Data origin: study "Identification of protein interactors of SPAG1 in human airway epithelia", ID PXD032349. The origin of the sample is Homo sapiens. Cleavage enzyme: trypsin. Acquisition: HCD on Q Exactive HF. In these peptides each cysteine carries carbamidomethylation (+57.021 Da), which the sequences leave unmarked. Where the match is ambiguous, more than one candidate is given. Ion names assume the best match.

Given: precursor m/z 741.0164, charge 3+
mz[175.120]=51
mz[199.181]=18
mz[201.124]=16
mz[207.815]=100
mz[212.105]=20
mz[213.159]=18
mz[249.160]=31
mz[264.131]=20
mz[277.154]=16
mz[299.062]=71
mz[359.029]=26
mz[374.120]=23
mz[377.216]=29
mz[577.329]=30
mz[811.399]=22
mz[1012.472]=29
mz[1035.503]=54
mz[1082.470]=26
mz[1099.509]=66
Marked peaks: y1 = 175.120, y3 = 377.216, y5 = 577.329, y7 = 811.399, y9 = 1012.472, y10 = 1099.509, b2 = 277.154, y10-64 = 1035.503, y10-17 = 1082.470, a2 = 249.160, internal LS = 201.124, internal VL = 213.159, internal DEE = 374.120
Best candidate: YLDEELM[Oxidation]VLSSNSM[Oxidation]SLTTR
How sure: fairly high, 90%
Modified residues: oxidation on M7 and oxidation on M14; Formula: C92H153N23O36S2; Calculated mass: 2220.0290 Da; Share of listed intensity explained: 62%; Bond coverage: 7 of 18; Source protein: LIM domain only protein 7 (LMO7, Q8WWI1); Taxon: Homo sapiens; Stretches of unproven order: Y1-L2, D3-L9, S11-N12, S13-M14, S15-L16